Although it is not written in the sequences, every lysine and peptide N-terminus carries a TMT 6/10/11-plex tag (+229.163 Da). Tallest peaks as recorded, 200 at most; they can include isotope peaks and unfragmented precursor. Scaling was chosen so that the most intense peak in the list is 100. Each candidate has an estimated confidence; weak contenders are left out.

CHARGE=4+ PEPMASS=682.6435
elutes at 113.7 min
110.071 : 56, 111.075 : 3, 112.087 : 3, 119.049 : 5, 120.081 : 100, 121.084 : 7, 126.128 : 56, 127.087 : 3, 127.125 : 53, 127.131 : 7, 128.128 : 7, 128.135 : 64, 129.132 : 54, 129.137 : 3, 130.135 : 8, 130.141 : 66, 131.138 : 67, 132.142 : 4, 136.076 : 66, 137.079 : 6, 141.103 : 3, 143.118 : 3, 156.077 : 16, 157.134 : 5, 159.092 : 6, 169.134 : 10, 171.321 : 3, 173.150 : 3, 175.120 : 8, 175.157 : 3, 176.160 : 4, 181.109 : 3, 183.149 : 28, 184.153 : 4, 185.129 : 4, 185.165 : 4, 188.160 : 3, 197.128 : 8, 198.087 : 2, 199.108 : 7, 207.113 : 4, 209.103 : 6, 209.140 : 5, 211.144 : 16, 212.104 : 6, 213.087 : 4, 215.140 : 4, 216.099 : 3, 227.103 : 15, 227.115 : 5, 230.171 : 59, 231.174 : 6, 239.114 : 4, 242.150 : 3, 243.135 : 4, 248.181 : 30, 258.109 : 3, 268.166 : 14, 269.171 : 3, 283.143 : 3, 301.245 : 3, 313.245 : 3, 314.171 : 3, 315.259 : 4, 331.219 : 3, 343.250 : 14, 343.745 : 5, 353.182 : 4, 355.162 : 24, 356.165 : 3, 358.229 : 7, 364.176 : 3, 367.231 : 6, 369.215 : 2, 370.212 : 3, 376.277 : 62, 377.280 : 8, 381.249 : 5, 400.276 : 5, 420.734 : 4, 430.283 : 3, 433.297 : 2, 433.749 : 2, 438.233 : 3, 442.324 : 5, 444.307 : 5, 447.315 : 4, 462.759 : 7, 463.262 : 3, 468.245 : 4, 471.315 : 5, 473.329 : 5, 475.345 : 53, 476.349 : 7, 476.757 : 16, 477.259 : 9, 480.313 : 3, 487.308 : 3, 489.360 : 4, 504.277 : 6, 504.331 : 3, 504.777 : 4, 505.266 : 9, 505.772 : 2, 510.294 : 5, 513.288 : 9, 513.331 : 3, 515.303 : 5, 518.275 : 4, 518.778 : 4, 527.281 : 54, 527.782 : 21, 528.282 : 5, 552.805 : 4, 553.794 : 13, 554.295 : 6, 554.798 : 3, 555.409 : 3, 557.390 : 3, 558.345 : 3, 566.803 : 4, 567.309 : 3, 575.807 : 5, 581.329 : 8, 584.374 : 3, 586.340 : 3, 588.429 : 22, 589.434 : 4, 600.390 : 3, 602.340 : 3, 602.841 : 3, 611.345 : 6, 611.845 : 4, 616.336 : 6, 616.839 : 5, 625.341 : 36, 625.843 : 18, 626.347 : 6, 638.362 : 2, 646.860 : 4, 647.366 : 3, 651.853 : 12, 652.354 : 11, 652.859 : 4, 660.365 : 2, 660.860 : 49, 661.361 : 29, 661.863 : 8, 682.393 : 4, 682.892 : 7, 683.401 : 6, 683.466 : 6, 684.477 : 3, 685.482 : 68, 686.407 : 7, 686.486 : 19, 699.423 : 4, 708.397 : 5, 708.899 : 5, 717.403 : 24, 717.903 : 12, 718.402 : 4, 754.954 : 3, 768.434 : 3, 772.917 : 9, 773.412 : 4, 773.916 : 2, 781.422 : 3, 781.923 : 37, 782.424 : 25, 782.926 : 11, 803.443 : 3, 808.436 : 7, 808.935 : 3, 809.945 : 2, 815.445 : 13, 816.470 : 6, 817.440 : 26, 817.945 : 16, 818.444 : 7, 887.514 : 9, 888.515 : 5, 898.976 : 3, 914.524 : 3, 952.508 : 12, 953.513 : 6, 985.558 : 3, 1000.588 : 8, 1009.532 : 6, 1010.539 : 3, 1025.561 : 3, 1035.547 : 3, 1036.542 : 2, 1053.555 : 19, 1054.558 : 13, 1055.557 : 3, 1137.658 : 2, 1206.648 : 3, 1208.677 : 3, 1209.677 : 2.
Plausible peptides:
* QISQEHTPVALEAYFVPLVK [0.99]
Mass error: +1.3 ppm
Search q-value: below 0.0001
Protein: Serine/threonine-protein phosphatase 2A 65 kDa regulatory subunit A beta isoform (PPP2R1B, P30154)
Taxon: Homo sapiens
Identified fragments: 110.071 immonium H; 111.075 immonium H iso1; 120.081 immonium F; 121.084 immonium F iso1; 126.128 tag reporter; 127.125 tag reporter; 127.131 tag reporter; 128.128 tag reporter; 128.135 tag reporter; 129.132 tag reporter; 129.137 tag reporter; 130.135 tag reporter; 130.141 tag reporter; 131.138 tag reporter; 132.142 tag reporter iso1; 136.076 immonium Y; 137.079 immonium Y iso1; 157.134 internal AL-CO; 169.134 internal PV-CO; 183.149 internal PL-CO; 184.153 internal PL-CO iso1; 185.129 internal AL; 197.128 internal PV; 198.087 internal SQ-H2O; 199.108 internal TP; 211.144 internal PL; 215.140 internal LE-CO; 216.099 internal SQ; 230.171 intact tag; 231.174 intact tag iso1; 239.114 internal HT; 243.135 internal LE; 258.109 internal QE; 268.166 internal PVA; 269.171 internal PVA iso1; 314.171 internal ALE; 358.229 b1; 369.215 internal TPVA; 376.277 y1; 377.280 y1 iso1; 381.249 internal PVAL; 468.245 b6-NH3^2; 471.315 b2; 475.345 y2; 476.349 y2 iso1; 476.757 b6^2; 477.259 b6^2 iso1; 510.294 internal PVALE; 518.275 b7-H2O^2; 518.778 b7-H2O^2 iso1; 527.281 b7^2; 527.782 b7^2 iso1; 528.282 b7^2 iso2; 558.345 b3; 566.803 b8-H2O^2; 567.309 b8-H2O^2 iso1; 575.807 b8^2; 581.329 internal PVALEA; 588.429 y3; 589.434 y3 iso1; 616.336 b9-H2O^2; 616.839 b9-H2O^2 iso1; 625.341 b9^2; 625.843 b9^2 iso1; 626.347 b9^2 iso2; 651.853 b10-H2O^2; 652.354 b10-H2O^2 iso1; 652.859 b10-H2O^2 iso2; 660.860 b10^2; 661.361 b10^2 iso1; 661.863 b10^2 iso2; 685.482 y4; 686.407 b4; 686.486 y4 iso1; 708.397 b11-H2O^2; 708.899 b11-H2O^2 iso1; 717.403 b11^2; 717.903 b11^2 iso1; 718.402 b11^2 iso2; 772.917 b12-H2O^2; 773.412 b12-H2O^2 iso1; 773.916 b12-H2O^2 iso2; 781.923 b12^2; 782.424 b12^2 iso1; 782.926 b12^2 iso2; 808.436 b13-H2O^2; 808.935 b13-H2O^2 iso1; 815.445 b5; 817.440 b13^2; 817.945 b13^2 iso1; 818.444 b13^2 iso2; 898.976 b14^2; 952.508 b6; 953.513 b6 iso1; 1025.561 a7; 1035.547 b7-H2O; 1036.542 b7-H2O iso1; 1053.555 b7; 1054.558 b7 iso1; 1055.557 b7 iso2

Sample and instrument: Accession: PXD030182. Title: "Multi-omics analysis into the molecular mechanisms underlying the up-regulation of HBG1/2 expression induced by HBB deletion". Source species: Homo sapiens. Conditions of this sample: strain: HUDEP2; material: cells; mixed conditions: wild type and HBB knockout. The proteins underwent trypsin digestion. MS2 spectra: HCD, acquired on LTQ Orbitrap.